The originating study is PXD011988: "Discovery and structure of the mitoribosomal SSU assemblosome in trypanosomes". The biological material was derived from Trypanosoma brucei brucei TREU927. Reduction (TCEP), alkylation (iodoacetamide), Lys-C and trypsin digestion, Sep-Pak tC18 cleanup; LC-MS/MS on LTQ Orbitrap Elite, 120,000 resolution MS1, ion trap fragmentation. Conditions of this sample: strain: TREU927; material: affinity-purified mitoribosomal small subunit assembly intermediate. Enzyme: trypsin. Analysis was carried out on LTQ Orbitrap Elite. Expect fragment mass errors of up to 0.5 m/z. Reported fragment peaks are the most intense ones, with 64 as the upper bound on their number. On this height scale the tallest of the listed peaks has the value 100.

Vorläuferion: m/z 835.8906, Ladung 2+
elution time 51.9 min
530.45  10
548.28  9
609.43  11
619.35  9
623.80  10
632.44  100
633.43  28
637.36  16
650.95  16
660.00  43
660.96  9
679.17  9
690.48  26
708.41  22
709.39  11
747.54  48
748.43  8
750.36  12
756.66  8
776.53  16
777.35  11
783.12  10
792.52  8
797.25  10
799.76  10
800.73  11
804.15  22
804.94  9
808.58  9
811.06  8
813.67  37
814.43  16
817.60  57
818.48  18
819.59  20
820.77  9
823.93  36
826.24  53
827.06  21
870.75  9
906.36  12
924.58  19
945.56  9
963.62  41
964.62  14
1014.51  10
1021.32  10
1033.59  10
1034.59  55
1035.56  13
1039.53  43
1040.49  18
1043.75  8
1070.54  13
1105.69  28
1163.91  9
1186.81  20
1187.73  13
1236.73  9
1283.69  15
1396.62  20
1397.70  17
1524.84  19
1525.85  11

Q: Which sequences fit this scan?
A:
1. SAFEMAAESDPFIQK - very high

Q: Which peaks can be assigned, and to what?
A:
m/z 548.28: b5-H2O
m/z 609.43: a6
m/z 619.35: b6-H2O
m/z 632.44: y5
m/z 633.43: y5 isotope
m/z 637.36: b6
m/z 690.48: b7-H2O
m/z 708.41: b7
m/z 709.39: b7 isotope
m/z 747.54: y6
m/z 748.43: y6 isotope
m/z 792.52: y14++
m/z 924.58: b9
m/z 945.56: y8-H2O
m/z 963.62: y8
m/z 964.62: y8 isotope
m/z 1034.59: y9
m/z 1035.56: y9 isotope
m/z 1039.53: b10
m/z 1040.49: b10 isotope
m/z 1105.69: y10
m/z 1236.73: y11
m/z 1283.69: b12
m/z 1396.62: b13
m/z 1397.70: b13 isotope
m/z 1524.84: b14
m/z 1525.85: b14 isotope

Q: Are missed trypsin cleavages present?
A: None.

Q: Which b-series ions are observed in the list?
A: b6, b7, b9, b10, b12, b13 and b14.

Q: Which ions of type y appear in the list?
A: y5, y6, y8, y9, y10, y11 and y14.